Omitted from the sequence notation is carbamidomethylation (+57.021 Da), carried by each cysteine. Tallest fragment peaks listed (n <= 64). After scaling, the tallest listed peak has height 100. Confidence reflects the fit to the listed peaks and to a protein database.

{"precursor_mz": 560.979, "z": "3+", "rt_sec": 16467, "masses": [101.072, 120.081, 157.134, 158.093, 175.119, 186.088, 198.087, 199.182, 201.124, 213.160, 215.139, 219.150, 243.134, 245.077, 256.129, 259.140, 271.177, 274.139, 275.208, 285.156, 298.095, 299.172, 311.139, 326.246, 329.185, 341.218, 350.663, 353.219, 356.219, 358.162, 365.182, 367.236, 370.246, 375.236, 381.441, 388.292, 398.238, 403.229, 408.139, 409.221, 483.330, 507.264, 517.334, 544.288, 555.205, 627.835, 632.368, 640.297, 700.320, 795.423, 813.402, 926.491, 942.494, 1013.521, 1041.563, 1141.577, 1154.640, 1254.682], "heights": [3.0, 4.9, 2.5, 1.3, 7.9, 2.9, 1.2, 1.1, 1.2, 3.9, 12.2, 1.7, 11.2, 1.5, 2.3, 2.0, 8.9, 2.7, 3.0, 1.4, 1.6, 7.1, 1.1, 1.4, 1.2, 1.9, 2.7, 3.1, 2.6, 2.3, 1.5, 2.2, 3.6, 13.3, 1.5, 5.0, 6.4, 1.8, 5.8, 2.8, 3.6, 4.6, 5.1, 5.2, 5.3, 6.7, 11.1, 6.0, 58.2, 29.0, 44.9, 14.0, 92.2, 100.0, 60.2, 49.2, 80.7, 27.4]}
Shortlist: {"LEIALQSLLHCLDR": 0.99}
Modifications: only the fixed ones | Molecular formula: C73H125N21O22S | Theoretical neutral mass: 1679.9029 Da | Intensity explained: 43% | Bonds covered: 10 of 13 | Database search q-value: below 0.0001
Labelled peaks: 175.119 y1; 403.229 y3; 700.320 y5; 350.663 y5²⁺; 813.402 y6; 926.491 y7; 1013.521 y8; 507.264 y8²⁺; 1141.577 y9; 627.835 y10²⁺; 243.134 b2; 356.219 b3; 158.093 y1-NH3; 215.139 a2; 201.124 internal-SL; 298.095 internal-HC; 329.185 internal-LQS; 101.072 Q immonium
Probable second peptide in the scan: GAGGALVLVFYDELKK (3+, m/z 560.65): 186.088 b3; 275.208 y2; 388.292 y3; 517.334 y4; 795.423 y6; 942.494 y7; 1041.563 y8; 1154.640 y9

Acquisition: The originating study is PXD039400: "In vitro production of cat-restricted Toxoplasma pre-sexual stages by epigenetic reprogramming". The study covers Homo sapiens and Toxoplasma gondii RH. Sample details: strain: RH AP2XII-1 mAID / AP2XI-2 mAID; material: infected human foreskin fibroblast cells; genotype: AP2XII-1 and AP2XI-2 conditional double knockdown (auxin-inducible degron); treatment: indole-3-acetic acid (AP2 depletion); time: 48 h; medium: DMEM with 10% fetal bovine serum. Proteins were cut into peptides with trypsin. The measurements were made on Q Exactive HF.